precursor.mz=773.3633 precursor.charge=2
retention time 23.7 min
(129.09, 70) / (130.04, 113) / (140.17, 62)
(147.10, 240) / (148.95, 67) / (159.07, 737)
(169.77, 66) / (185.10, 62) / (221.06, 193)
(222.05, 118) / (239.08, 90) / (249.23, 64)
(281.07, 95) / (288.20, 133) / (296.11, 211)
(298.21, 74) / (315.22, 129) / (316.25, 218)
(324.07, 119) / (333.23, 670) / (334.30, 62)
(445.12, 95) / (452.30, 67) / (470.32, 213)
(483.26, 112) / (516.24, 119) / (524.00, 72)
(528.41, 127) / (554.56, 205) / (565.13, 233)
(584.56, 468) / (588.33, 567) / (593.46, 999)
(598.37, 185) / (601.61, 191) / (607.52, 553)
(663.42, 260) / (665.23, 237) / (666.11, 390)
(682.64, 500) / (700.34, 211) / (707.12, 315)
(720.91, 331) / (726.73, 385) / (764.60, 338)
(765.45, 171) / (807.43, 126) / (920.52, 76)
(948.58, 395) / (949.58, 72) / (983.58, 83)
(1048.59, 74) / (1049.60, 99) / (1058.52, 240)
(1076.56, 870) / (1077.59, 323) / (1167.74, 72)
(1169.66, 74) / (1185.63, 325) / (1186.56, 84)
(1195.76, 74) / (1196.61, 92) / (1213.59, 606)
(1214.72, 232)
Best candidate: ETGNNRFEQHWK
Conf.: near certain
Modifications: none
Chemical formula: C67H96N22O21
Intensity explained: 46%
Bond coverage: 6 of 11
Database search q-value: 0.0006
Protein: glucan endo-1,6-beta-glucosidase (FOXG_02921, A0A0J9UID5)
Residues: 98-109
Organism: Fusarium oxysporum
Measured neutral mass: 1544.712 Da
Fragment assignments:
(129.09, 70) y1-H2O / (130.04, 113) y1-NH3 / (140.17, 62) unassigned
(147.10, 240) y1 / (148.95, 67) unassigned / (159.07, 737) immonium W
(169.77, 66) unassigned / (185.10, 62) unassigned / (221.06, 193) unassigned
(222.05, 118) unassigned / (239.08, 90) unassigned / (249.23, 64) unassigned
(281.07, 95) unassigned / (288.20, 133) b3 / (296.11, 211) unassigned
(298.21, 74) unassigned / (315.22, 129) y2-H2O / (316.25, 218) y2-NH3
(324.07, 119) unassigned / (333.23, 670) y2 / (334.30, 62) unassigned
(445.12, 95) unassigned / (452.30, 67) y3-H2O / (470.32, 213) y3
(483.26, 112) unassigned / (516.24, 119) b5 / (524.00, 72) unassigned
(528.41, 127) unassigned / (554.56, 205) unassigned / (565.13, 233) unassigned
(584.56, 468) unassigned / (588.33, 567) unassigned / (593.46, 999) unassigned
(598.37, 185) y4 / (601.61, 191) unassigned / (607.52, 553) b10^2
(663.42, 260) unassigned / (665.23, 237) unassigned / (666.11, 390) unassigned
(682.64, 500) unassigned / (700.34, 211) unassigned / (707.12, 315) unassigned
(720.91, 331) unassigned / (726.73, 385) unassigned / (764.60, 338) parent-H2O^2
(765.45, 171) unassigned / (807.43, 126) unassigned / (920.52, 76) a8
(948.58, 395) b8 / (949.58, 72) b8+i / (983.58, 83) unassigned
(1048.59, 74) a9 / (1049.60, 99) unassigned / (1058.52, 240) b9-H2O
(1076.56, 870) b9 / (1077.59, 323) b9+i / (1167.74, 72) unassigned
(1169.66, 74) unassigned / (1185.63, 325) unassigned / (1186.56, 84) unassigned
(1195.76, 74) b10-H2O / (1196.61, 92) b10-NH3 / (1213.59, 606) b10
(1214.72, 232) b10+i

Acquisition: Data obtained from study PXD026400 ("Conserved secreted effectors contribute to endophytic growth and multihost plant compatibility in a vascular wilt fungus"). Sample: Fusarium oxysporum f. sp. lycopersici 4287. Apoplastic fluid or culture filtrate concentrated on 3 kDa cutoff Amicon columns, separated by SDS-PAGE, gel pieces excised and in-gel trypsin digested; LC-MS/MS on LTQ Orbitrap Elite. Recorded for this sample: strain: 4287; extract: secreted proteins, 3 kDa cutoff concentrate, in-gel trypsin digest. Digested with trypsin. Note that the instrument was LTQ Orbitrap Elite. Expect fragment mass errors of up to 0.5 m/z.